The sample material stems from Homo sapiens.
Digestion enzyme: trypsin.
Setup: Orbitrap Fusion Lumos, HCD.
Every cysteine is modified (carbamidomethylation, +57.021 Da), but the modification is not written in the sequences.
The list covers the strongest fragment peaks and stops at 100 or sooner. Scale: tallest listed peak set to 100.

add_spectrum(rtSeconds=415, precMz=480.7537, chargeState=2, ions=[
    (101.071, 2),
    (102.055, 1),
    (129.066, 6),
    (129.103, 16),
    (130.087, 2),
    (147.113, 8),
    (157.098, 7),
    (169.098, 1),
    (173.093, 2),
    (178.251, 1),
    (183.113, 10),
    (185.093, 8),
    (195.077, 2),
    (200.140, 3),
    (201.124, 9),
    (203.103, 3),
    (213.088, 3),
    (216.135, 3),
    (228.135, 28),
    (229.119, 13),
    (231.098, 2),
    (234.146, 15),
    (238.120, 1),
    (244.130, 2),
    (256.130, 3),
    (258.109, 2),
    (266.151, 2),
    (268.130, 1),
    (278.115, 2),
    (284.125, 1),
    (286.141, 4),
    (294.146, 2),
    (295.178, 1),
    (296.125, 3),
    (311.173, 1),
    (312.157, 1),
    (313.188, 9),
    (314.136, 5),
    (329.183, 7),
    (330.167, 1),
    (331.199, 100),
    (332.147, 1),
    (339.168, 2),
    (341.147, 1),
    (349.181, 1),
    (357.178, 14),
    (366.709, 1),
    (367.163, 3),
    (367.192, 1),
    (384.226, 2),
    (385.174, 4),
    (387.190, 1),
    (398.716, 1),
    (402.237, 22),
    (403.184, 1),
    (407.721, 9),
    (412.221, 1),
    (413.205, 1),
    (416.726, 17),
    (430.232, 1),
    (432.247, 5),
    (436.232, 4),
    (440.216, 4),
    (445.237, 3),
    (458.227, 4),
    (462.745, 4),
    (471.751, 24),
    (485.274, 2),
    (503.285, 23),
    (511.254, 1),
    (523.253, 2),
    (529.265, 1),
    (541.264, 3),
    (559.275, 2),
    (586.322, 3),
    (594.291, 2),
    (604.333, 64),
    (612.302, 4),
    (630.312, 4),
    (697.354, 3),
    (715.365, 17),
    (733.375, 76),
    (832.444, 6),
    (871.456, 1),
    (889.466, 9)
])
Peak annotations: 331.199 [y3]; 471.751 [prec-H2O^2]; 129.103 [y1-H2O]; 234.146 [y2]; 313.188 [y3-H2O]; 147.113 [y1]; 432.247 [y4]; 630.312 [b7]; 612.302 [b7-H2O]; 286.141 [int(STP)]; 216.135 [y2-H2O]; 130.087 [y1-NH3]; 244.130 [int(AAT)]; 268.130 [int(STP-H2O)]; 430.232 [y9^2]; 529.265 [b6]; 387.190 [int(TSTP)]; 511.254 [b6-H2O]
Potential peptides: {"TPAATSTPSK": 0.80}
Precursor neutral mass: 959.493 Da